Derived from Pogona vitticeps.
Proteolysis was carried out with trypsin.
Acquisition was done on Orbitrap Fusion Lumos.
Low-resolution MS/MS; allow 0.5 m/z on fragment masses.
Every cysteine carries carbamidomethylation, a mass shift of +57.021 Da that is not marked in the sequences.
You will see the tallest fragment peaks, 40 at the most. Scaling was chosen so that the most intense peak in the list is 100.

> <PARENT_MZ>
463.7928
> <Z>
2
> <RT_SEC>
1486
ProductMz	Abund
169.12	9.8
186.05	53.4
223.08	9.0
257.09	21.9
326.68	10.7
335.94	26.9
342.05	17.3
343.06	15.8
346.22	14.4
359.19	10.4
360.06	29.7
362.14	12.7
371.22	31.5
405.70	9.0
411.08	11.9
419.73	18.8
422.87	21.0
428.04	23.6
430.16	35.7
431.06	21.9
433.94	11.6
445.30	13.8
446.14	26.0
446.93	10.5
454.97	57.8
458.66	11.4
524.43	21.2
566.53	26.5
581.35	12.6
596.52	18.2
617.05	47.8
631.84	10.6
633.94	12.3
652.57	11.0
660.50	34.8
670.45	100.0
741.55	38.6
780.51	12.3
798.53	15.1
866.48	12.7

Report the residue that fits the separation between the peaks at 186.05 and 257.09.
The spacing of 71.04 matches alanine (A), whose residue mass is 71.04.

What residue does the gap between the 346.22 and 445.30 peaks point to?
The interval measures 99.08 and matches valine (V), residue mass 99.07.

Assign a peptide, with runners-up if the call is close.
1. ANAPKVKAK (confidence 0.99)

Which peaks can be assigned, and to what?
169.12 b2-NH3; 186.05 b2; 257.09 b3; 335.94 y6²⁺; 346.22 y3; 371.22 y7²⁺; 445.30 y4; 454.97 p-H2O²⁺; 581.35 b6; 670.45 y6; 741.55 y7; 780.51 b8

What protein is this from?
Glutamate dehydrogenase 1, mitochondrial (GLUD1, A0A6J0ULL7), residues 389 to 397.